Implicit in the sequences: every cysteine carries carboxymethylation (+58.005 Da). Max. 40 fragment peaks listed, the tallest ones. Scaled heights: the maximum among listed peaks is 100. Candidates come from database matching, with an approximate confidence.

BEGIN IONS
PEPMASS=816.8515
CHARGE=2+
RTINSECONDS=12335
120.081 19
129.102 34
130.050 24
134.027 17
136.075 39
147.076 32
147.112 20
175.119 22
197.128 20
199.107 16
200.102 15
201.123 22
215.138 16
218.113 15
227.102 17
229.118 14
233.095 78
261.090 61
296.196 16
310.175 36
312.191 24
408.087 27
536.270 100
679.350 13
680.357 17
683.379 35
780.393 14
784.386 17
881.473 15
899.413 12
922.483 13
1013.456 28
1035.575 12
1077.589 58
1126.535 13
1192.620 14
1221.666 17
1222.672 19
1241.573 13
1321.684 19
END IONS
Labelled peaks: 120.081 F immonium, 129.102 y1-H2O, 136.075 Y immonium, 147.112 y1, 199.107 internal-PE-CO, 201.123 internal-DL-CO, 227.102 internal-PE, 229.118 internal-DL, 233.095 a2, 261.090 b2, 310.175 y2, 408.087 internal-CMD, 536.270 y4, 784.386 y6, 899.413 y7, 1013.456 y8, 1126.535 y9, 1241.573 y10
Match: VCMDLNDTFPEYK
Reliability: firm
Other possibilities: none found
Calculated mass: 1631.6847 Da
Bond coverage: 9 of 12
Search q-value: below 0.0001
From protein: Guanine deaminase (GDA, A0A8I3W5S5)
Organism: Callithrix jacchus
Order not fixed by the main ion series: V1-C2, T8-F9, P10-E11

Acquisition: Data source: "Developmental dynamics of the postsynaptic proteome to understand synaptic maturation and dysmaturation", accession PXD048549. The study's record names Callithrix jacchus and Mus musculus. Recorded for this sample: health: normal; time: adult; extract: postsynaptic density fraction. Enzyme: trypsin. These are HCD spectra acquired on Q Exactive HF-X.